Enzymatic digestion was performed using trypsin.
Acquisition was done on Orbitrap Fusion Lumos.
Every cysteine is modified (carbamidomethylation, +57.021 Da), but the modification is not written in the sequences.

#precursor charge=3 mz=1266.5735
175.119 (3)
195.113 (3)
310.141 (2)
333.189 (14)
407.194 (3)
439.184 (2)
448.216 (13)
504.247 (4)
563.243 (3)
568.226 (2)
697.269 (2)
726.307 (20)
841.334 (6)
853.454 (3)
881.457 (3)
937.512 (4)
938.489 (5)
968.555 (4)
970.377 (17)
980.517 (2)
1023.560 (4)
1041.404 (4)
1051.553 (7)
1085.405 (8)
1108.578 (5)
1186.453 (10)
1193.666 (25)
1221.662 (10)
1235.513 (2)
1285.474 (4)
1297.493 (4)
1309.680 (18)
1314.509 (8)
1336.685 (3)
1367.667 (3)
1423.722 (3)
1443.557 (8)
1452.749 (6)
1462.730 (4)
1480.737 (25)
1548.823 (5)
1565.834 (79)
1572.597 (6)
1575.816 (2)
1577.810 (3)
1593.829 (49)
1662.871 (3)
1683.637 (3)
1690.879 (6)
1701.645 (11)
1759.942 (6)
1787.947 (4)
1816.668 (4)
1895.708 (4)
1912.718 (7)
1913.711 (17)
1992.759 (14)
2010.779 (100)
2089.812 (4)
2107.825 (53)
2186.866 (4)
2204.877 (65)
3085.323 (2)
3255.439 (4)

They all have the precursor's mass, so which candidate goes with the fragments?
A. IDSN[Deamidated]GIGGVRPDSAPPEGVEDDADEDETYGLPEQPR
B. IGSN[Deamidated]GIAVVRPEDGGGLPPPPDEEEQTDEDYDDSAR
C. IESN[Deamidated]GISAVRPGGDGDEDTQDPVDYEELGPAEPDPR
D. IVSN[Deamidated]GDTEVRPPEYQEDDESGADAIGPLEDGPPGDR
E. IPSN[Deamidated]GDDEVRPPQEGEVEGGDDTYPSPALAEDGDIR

Answer: B
Matched b and y ions per candidate: 1 for A, 27 for B, 1 for C, 2 for D and 1 for E.

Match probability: 85%
Assignments: 175.119 (y1); 195.113 (internal PP); 310.141 (internal PPD); 333.189 (y3); 407.194 (internal PPPD); 439.184 (internal PPDE); 448.216 (y4); 504.247 (internal PPPPD); 563.243 (y5); 568.226 (internal PPDEE); 697.269 (internal PPDEEE); 726.307 (y6); 841.334 (y7); 968.555 (b10); 970.377 (y8); 1085.405 (y9); 1186.453 (y10); 1297.493 (y11-NH3); 1309.680 (b13); 1314.509 (y11); 1423.722 (b15); 1443.557 (y12); 1452.749 (a16); 1462.730 (b16-H2O); 1480.737 (b16); 1565.834 (a17); 1572.597 (y13); 1575.816 (b17-H2O); 1593.829 (b17); 1683.637 (y14-H2O); 1690.879 (b18); 1701.645 (y14); 1759.942 (a19); 1787.947 (b19); 1816.668 (y15); 1895.708 (y16-H2O); 1913.711 (y16); 1992.759 (y17-H2O); 2010.779 (y17); 2089.812 (y18-H2O); 2107.825 (y18); 2186.866 (y19-H2O); 2204.877 (y19); 3085.323 (y28); 3255.439 (y30)